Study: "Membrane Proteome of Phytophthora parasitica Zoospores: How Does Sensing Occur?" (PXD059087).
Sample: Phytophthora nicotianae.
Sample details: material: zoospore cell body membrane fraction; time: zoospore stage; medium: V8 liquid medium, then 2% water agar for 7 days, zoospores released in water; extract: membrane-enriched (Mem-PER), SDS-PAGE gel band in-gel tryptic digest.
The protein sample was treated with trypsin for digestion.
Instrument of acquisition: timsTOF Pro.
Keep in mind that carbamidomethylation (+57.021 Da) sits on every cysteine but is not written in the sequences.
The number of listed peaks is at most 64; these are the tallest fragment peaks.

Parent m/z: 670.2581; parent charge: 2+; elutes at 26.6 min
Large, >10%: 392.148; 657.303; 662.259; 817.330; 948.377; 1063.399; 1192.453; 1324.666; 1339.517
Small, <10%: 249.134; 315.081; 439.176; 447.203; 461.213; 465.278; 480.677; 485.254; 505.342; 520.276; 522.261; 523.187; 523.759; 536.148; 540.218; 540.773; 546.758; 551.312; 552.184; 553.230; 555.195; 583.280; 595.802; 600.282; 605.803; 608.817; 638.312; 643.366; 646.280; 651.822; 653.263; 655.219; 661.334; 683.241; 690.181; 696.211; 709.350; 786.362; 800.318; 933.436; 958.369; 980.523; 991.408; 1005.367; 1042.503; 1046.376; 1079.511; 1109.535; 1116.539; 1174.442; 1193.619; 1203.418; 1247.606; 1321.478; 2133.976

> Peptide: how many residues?
10 residues in total.

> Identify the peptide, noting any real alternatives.
1. FEDMCGDYFR: confident

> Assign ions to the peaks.
b3 (392.15); y3 (485.25); b4 (523.19); int(EDMC) (536.15); y4 (600.28); y5 (657.30); y6 (817.33); y7 (948.38); y8-NH3 (1046.38); y8 (1063.40); y9-H2O (1174.44); y9 (1192.45); parent (1339.52)